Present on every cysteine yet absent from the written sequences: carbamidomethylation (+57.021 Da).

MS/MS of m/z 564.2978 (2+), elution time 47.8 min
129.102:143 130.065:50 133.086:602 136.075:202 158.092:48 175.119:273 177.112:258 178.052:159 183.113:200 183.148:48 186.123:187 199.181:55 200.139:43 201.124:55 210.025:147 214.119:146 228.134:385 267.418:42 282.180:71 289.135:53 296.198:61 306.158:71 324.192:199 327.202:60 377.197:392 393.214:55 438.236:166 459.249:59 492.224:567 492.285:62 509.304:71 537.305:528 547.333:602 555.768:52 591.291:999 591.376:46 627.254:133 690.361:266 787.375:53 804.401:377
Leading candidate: [Gln->pyro-Glu]-QVINVVDAMR
ID confidence: 99%
Molecular formula: C48H82N14O15S | Calculated monoisotopic mass: 1126.5805 Da | Explained intensity: 64% | Cleavages seen: 8 of 9 | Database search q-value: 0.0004 | Taxon: Dictyostelium discoideum | Neutral mass: 1126.581 Da
Ions assigned:
y1 175.119
y2 306.158
y3 377.197
y4 492.224
y5 591.291
y6 690.361
y7 804.401
y8++ 459.249
b3 324.192
b4 438.236
b5 537.305
y1-NH3 158.092
y2-NH3 289.135
y7-NH3 787.375
a2 183.113
a3 296.198
int. NV-CO 186.123
int. IN-CO 200.139
int. NV 214.119
int. IN 228.134
int. VIN 327.202

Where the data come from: Taxon: Dictyostelium discoideum. Recorded for this sample: strain: AX3; genotype: wild type; treatment: immunoprecipitation with anti-O-Ser-fucose antibody; extract: anti-FOS immunoprecipitate. Proteolytic enzyme: trypsin. The measurements used Q Exactive Plus as the mass spectrometer and HCD for fragmentation.